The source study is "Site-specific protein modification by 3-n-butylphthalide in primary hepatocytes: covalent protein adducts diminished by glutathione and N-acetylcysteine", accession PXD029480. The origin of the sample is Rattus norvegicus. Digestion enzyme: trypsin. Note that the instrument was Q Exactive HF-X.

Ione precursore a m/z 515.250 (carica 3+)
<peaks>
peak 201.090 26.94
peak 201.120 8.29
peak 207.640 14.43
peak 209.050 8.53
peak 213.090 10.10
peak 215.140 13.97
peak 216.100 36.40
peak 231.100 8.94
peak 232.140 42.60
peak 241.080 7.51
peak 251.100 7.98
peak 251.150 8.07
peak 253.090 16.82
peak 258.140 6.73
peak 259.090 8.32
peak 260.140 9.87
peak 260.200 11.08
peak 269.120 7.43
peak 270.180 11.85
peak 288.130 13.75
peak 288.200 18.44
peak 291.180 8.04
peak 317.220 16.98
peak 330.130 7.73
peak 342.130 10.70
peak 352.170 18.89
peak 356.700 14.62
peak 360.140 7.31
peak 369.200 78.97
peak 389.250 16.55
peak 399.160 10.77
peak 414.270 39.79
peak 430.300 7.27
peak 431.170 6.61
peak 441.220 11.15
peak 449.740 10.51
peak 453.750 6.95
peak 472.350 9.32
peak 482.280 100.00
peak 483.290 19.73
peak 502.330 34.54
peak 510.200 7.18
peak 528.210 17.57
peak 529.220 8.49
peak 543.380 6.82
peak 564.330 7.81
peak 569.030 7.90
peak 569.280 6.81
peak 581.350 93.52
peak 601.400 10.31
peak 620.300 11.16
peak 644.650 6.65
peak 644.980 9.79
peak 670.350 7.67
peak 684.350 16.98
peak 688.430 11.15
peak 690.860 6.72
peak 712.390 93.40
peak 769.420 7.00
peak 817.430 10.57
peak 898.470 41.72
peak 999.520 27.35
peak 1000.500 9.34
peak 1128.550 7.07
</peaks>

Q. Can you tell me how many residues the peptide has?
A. Number of residues: 13.

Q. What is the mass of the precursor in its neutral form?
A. 1542.728 Da. Working: subtract the proton mass 1.00728 from the m/z, then multiply by 3.

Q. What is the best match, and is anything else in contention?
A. NTAEETWMVIHGR
Reliability: high, 99%
Lower-ranked matches: -

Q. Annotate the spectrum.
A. 482.280 y4, 581.350 y5, 712.390 y6, 369.200 y3, 232.140 y2, 898.470 y7, 216.100 b2, 999.520 y8, 352.170 y3-NH3, 356.700 y6++, 620.300 y10-H2O++, 441.220 y7-NH3++, 342.130 int(EET-H2O), 449.740 y7++, 259.090 int(EE), 251.150 int(IH), 291.180 y5++, 564.330 y5-NH3, 330.130 int(AEE), 241.080 int(EE-H2O), 269.120 b3-H2O, 360.140 int(EET), 1128.550 y9

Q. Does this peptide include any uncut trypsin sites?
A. Missed cleavages: none.

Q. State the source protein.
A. Cytochrome b5 type B (Cyb5b, P04166), residues 32 to 44.

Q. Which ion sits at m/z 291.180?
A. m/z 291.180 is y5++: the last 5 residues (VIHGR), charge 2+.